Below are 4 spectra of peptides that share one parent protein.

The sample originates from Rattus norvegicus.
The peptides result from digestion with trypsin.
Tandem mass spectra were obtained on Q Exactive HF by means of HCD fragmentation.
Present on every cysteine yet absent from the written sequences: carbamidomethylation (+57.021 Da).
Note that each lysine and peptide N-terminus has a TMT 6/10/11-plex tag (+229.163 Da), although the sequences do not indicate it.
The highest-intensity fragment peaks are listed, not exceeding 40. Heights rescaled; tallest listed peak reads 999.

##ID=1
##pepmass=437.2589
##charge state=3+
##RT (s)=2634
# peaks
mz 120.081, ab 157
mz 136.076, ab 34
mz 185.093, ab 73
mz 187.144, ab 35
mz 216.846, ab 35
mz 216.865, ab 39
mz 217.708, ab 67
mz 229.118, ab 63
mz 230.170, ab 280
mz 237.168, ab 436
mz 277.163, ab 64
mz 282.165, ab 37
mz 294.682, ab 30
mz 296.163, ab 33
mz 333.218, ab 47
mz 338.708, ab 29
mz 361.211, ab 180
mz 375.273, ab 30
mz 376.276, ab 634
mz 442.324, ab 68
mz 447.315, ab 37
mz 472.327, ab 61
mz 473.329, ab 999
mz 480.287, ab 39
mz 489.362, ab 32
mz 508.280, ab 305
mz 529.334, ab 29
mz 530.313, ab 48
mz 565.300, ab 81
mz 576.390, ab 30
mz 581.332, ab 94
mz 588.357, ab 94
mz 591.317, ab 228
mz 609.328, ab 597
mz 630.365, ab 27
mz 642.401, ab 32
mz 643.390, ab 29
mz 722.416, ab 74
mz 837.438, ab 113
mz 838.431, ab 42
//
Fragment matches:
y1: 376.28
y2: 473.33
y2²⁺: 237.17
y3: 588.36
y3²⁺: 294.68
b1: 361.21
b2: 508.28
b3: 609.33
b4: 722.42
b5: 837.44
b3-H2O: 591.32
a1: 333.22
a2: 480.29
a3: 581.33
internal-ID: 229.12
immonium F: 120.08
cleaved tag: 230.17
Proposed peptide: MFTIDPK
Conf.: high, 98%

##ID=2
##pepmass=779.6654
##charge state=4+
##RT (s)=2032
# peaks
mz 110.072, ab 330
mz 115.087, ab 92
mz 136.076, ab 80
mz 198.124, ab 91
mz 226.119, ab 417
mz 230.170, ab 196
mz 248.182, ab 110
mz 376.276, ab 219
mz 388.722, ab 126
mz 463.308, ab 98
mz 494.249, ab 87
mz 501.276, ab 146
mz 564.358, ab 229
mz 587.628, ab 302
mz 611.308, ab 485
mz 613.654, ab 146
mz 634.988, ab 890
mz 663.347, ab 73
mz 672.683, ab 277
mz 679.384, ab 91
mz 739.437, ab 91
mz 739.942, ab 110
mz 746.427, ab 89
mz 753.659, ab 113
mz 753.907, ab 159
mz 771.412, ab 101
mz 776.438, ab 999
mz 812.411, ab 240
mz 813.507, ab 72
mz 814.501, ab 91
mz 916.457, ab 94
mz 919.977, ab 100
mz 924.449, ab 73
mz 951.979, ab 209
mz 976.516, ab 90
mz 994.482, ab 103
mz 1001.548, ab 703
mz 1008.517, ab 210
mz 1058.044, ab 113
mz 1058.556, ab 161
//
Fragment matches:
y1: 376.28
y2: 463.31
y3: 564.36
y4: 679.38
y5: 776.44
y5²⁺: 388.72
y7: 1001.55
y7²⁺: 501.28
b10²⁺: 812.41
b11³⁺: 587.63
b12²⁺: 916.46
b12³⁺: 611.31
b13²⁺: 951.98
b13³⁺: 634.99
b14²⁺: 1008.52
b14³⁺: 672.68
b15²⁺: 1058.04
internal-PQ-CO: 198.12
internal-PQ: 226.12
immonium H: 110.07
cleaved tag: 230.17
Proposed peptide: M[Oxidation]QSKPGEDFEHAALVPQPDTSK
Conf.: high, 99%

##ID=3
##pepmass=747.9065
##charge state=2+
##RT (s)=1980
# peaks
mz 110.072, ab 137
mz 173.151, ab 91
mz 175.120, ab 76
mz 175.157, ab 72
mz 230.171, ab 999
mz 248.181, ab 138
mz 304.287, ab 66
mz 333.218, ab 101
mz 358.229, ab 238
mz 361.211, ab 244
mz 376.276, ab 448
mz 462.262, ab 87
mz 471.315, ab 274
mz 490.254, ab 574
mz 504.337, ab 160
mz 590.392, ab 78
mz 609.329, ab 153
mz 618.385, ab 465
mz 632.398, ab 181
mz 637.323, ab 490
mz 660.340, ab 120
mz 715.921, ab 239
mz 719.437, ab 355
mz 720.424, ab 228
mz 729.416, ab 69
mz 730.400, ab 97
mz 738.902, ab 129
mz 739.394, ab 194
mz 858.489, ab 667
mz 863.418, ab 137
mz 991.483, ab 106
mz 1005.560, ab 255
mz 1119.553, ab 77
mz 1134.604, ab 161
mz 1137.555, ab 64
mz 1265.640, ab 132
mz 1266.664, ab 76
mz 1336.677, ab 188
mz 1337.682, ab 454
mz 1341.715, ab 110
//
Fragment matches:
y1: 376.28
y2: 504.34
y3: 632.40
y5: 858.49
y6: 1005.56
y7: 1134.60
b1: 361.21
b2: 490.25
b3: 637.32
b5: 863.42
b6: 991.48
a1: 333.22
a2: 462.26
a3: 609.33
precursor-H2O²⁺: 738.90
precursor-NH3²⁺: 739.39
cleaved tag: 230.17
Proposed peptide: MEFPEQQK
Conf.: high, 99%

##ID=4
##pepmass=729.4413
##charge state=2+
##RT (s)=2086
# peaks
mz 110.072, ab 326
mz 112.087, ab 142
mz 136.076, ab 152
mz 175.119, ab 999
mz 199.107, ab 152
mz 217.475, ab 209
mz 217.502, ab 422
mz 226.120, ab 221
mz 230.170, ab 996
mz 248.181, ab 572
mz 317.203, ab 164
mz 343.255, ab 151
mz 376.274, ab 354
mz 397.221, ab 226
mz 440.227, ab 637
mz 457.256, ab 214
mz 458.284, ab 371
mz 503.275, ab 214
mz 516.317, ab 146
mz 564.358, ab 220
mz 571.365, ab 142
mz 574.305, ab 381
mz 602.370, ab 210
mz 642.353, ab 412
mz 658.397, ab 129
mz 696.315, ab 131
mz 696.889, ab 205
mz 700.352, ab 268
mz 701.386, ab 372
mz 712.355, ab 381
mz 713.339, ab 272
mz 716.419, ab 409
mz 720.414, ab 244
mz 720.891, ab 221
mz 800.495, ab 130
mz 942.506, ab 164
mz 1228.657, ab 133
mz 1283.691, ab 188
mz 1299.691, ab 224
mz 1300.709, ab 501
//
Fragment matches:
y1: 376.27
y3: 564.36
y5: 800.50
b1: 343.26
b2: 458.28
b3: 571.37
b4: 658.40
immonium H: 110.07
cleaved tag: 230.17
Proposed peptide: IDLSHVTSK
Conf.: high, 99%

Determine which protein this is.
Microtubule-associated protein 2 (Map2, P15146).